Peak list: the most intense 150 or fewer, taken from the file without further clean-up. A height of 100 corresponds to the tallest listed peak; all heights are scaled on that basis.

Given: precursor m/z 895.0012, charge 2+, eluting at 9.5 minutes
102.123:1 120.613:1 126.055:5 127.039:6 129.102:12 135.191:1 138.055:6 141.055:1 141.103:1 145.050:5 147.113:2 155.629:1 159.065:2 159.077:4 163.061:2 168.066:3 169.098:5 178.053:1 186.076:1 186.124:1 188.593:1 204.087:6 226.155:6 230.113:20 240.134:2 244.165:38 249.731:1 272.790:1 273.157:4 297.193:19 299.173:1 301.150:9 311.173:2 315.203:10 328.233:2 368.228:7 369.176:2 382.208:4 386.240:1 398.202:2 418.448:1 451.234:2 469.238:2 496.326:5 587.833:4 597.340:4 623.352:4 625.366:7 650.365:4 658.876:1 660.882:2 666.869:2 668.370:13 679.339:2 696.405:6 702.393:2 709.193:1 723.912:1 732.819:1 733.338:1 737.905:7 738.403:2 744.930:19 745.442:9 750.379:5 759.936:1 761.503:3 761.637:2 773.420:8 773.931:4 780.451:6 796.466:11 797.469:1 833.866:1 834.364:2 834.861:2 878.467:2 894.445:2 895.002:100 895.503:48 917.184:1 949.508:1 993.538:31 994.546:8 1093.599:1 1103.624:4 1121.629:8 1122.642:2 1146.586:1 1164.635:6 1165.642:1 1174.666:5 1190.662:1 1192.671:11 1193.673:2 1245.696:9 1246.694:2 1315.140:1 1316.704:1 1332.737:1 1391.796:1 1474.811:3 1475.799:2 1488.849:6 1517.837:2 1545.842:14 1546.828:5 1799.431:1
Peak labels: 147.113 y1 | 244.165 y2 | 315.203 y3 | 386.240 y4 | 625.366 y7 | 696.405 y8 | 993.538 y11 | 1121.629 y12 | 1192.671 y13 | 660.882 y14^2+ | 1391.796 y15 | 1488.849 y16 | 744.930 y16^2+ | 780.451 y17^2+ | 159.077 b2 | 230.113 b3 | 301.150 b4 | 398.202 b5 | 469.238 b6 | 597.340 b7 | 668.370 b8 | 796.466 b9 | 1093.599 b12 | 1164.635 b13 | 1332.737 b15 | 666.869 b15^2+ | 702.393 b16^2+ | 1474.811 b17 | 737.905 b17^2+ | 1545.842 b18 | 773.420 b18^2+ | 129.102 y1-18 | 226.155 y2-18 | 297.193 y3-18 | 368.228 y4-18 | 878.467 y10-18 | 1103.624 y12-18 | 1174.666 y13-18 | 587.833 y13-18^2+ | 451.234 b6-18 | 650.365 b8-18 | 273.157 a4 | 1517.837 a18 | 895.002 parent^2+ | 141.103 internal-AP-28 | 169.098 internal-AP | 240.134 internal-AAP | 311.173 internal-AAPA | 328.233 internal-KAK | 369.176 internal-PAEA | 382.208 internal-PAAAA | 496.326 internal-PAKAK | 738.403 b17^2+ isotope | 797.469 b9 isotope | 895.503 parent^2+ isotope | 994.546 y11 isotope | 1122.642 y12 isotope | 1165.642 b13 isotope | 1193.673 y13 isotope
Candidates:
1. TGAAPAKAKPAEAPAAAAPK (0.99)
Formula: C79H133N23O24
Theoretical neutral mass: 1787.9894 Da
Precursor mass error: -0.9 ppm
Intensity explained: 81%
Backbone bonds with an ion: 15 of 19
Neutral mass: 1787.988 Da
Order taken from the database: T1-G2, P10-E12, P14-A15

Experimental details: The sample under study is from Homo sapiens. Sample conditions: material: ejaculated spermatozoa. The protein sample was treated with trypsin for digestion. Fragmentation method: HCD.